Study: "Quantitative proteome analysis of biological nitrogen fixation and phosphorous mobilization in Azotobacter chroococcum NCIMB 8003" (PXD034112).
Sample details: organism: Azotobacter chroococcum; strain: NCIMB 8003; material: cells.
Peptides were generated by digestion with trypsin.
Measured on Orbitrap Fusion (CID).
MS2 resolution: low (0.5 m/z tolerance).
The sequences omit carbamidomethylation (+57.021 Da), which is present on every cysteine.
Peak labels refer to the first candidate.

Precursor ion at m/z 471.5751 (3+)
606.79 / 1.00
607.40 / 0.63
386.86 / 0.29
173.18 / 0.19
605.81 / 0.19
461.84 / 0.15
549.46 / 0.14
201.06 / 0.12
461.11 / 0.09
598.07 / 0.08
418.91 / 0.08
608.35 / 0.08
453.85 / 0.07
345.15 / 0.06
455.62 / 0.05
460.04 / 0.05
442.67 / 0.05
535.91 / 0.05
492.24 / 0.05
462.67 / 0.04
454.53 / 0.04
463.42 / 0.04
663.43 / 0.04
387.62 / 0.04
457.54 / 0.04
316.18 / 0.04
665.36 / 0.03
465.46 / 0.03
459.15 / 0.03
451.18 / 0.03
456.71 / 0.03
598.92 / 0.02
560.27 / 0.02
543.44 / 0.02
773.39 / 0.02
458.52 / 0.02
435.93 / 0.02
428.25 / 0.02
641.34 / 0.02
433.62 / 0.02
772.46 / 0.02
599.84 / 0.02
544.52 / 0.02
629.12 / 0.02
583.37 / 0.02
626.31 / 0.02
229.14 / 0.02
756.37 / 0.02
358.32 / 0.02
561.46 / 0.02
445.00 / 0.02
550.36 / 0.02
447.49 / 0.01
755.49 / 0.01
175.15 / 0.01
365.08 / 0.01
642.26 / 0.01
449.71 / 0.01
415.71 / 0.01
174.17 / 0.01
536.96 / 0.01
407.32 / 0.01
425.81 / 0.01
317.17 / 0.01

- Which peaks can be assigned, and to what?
  y6^2 = 345.15, y7^2 = 418.91, y8^2 = 492.24, y9^2 = 549.46, y10^2 = 606.79, y11^2 = 663.43, b2 = 201.06, b3 = 316.18, y10-H2O^2 = 598.07, b5-NH3 = 560.27, a2 = 173.18

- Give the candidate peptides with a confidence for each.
  1) SLDNFFGRETAR (confidence 0.99)

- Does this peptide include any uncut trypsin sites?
  Uncut after R8; total 1.

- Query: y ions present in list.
  y6, y7, y8, y9, y10 and y11.

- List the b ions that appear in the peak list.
  b2 and b3.